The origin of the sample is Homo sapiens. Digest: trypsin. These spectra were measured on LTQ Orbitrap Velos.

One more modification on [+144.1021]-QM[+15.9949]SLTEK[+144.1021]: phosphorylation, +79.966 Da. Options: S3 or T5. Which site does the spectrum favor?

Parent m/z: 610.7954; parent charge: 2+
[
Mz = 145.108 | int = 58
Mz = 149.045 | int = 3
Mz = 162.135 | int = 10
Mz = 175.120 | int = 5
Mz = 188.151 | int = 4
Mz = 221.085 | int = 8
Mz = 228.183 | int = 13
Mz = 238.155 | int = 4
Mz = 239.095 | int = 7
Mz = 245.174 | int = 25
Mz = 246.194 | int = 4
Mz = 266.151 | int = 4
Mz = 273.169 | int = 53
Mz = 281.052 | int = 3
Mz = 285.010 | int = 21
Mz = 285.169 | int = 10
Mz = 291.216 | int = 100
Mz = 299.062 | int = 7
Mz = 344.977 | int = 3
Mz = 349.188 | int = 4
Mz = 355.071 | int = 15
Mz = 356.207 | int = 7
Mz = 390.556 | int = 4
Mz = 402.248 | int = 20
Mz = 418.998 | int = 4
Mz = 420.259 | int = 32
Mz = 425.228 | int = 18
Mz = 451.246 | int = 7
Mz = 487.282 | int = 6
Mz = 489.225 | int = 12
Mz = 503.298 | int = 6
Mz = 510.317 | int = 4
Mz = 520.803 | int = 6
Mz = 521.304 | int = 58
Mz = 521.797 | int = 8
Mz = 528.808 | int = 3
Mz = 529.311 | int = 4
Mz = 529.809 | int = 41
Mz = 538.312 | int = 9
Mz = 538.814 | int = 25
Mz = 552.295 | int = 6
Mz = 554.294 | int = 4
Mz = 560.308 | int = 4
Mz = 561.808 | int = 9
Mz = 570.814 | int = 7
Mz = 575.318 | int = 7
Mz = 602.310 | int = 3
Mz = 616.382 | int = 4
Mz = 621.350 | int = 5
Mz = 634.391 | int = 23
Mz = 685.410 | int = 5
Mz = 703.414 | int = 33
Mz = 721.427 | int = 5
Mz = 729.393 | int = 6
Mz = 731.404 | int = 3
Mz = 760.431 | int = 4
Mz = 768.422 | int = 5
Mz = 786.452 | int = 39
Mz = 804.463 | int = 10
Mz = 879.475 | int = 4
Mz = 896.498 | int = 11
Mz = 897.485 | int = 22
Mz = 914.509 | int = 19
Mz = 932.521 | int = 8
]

The peptide is [+144.1021]-QM[+15.9949]S[+79.9663]LTEK[+144.1021]; the site is S3. For y3 at 521.304 and y4 at 634.391, S3 gives a match and placement on T5 gives none.

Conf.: confident
Marked peaks: 145.108 cleaved tag, 245.174 a1, 273.169 b1, 291.216 y1, 356.207 b2-64, 402.248 y2-18, 420.259 y2, 489.225 b3-98, 503.298 y3-18, 521.304 y3, 561.808 precursor-98^2+, 602.310 b4-98, 616.382 y4-18, 634.391 y4, 703.414 y5-98